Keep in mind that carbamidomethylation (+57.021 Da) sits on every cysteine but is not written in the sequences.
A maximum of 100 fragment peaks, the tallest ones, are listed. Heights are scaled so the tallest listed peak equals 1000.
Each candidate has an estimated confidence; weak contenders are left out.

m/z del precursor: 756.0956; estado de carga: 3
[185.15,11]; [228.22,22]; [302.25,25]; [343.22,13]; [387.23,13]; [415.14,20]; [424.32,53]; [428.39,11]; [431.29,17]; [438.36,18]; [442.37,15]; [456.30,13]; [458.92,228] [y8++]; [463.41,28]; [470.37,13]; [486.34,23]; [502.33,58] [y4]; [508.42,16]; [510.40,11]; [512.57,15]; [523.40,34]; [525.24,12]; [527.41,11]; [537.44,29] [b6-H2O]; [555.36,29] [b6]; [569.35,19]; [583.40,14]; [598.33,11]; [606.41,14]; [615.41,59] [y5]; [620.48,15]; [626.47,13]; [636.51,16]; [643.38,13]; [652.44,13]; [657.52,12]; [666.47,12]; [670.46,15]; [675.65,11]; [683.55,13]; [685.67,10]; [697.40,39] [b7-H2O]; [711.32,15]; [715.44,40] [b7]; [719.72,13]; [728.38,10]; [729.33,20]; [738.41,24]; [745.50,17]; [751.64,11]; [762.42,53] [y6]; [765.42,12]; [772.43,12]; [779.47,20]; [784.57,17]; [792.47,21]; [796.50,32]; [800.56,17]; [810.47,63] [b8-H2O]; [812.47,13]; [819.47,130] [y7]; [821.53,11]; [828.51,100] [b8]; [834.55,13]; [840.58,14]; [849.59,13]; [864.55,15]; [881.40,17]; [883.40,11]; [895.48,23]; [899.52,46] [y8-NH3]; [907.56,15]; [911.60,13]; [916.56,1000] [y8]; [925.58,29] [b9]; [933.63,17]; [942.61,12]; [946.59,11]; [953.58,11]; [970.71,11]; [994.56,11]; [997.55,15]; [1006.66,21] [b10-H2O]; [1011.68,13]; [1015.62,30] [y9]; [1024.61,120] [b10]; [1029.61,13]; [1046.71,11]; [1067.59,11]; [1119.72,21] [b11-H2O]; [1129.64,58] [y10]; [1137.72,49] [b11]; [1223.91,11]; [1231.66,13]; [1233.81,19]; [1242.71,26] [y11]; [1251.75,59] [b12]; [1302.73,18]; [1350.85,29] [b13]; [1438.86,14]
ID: LAGTLVCLPVLNVPGFLAQQR [0.99]
Modifications: only the fixed ones | Elemental formula: C103H172N28O27S | Theoretical neutral mass: 2265.2667 Da | Precursor error: -0.8 ppm | Backbone bonds with an ion: 12 of 20 | Neutral mass: 2265.265 Da | Order not shown by the fragments: L1-V6, A18-R21

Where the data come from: Experimental condition: run type: fraction series; organism: Candidatus Nanohaloarchaeum antarcticus with Halorubrum lacusprofundi (enrichment co-culture); material: cells (whole cell protein extract); extract: SDS-PAGE gel slice, in-gel trypsin digest; fraction: gel slice below 52 kDa. Proteins were proteolysed with trypsin. Spectra were acquired on Orbitrap Fusion Lumos. Low-resolution MS/MS; allow 0.5 m/z on fragment masses.